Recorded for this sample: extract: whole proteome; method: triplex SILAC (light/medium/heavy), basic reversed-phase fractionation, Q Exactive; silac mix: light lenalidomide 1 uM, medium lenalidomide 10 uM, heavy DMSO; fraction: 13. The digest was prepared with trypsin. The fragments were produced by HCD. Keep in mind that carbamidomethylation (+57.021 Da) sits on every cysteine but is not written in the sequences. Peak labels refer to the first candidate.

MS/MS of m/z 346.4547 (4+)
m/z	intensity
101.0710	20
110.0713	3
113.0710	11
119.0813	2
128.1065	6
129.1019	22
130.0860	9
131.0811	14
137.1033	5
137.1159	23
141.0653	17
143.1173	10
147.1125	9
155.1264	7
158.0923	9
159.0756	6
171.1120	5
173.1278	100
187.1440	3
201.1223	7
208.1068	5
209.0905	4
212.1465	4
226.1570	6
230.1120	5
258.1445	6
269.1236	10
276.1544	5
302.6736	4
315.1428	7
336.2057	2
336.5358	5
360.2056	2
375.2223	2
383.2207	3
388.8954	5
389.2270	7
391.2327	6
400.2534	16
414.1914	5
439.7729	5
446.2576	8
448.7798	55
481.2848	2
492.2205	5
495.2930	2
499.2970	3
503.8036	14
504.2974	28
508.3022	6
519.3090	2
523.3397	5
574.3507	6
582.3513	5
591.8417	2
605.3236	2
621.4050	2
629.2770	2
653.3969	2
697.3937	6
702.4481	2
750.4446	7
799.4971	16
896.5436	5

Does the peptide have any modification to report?
None to report.

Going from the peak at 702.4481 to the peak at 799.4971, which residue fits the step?
The two peaks differ by 97.0490; this matches proline (P), residue mass 97.0528.

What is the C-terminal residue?
K, lysine.

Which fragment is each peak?
147.1125 is y1 +K, 276.1544 is y2 +E, 375.2223 is y3 +V, 446.2576 is y4 +A, 574.3507 is y5 +K, 702.4481 is y6 +K, 799.4971 is y7 +P, 400.2534 is y7 2+, 896.5436 is y8 +P, 448.7798 is y8 2+, 591.8417 is y11 2+ +GTQ, 201.1223 is b2 +SL, 258.1445 is b3 +G, 129.1019 is y1-H2O, 130.0860 is y1-NH3, 439.7729 is y8-H2O 2+, 503.8036 is y9-H2O 2+, 504.2974 is y9-NH3 2+, 173.1278 is a2, 131.0811 is internal GT-CO, 141.0653 is internal GT-H2O, 143.1173 is internal LG-CO, 159.0756 is internal GT, 171.1120 is internal LG, 230.1120 is internal TQ, 621.4050 is internal PPKKAV, 653.3969 is internal PKKAVE, 101.0710 is Imm-Q

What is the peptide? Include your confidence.
SLGTQPPKKAVEK
P(correct): 0.99

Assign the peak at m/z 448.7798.
m/z 448.7798 is y8 2+: the last 8 residues (PPKKAVEK), charge 2+.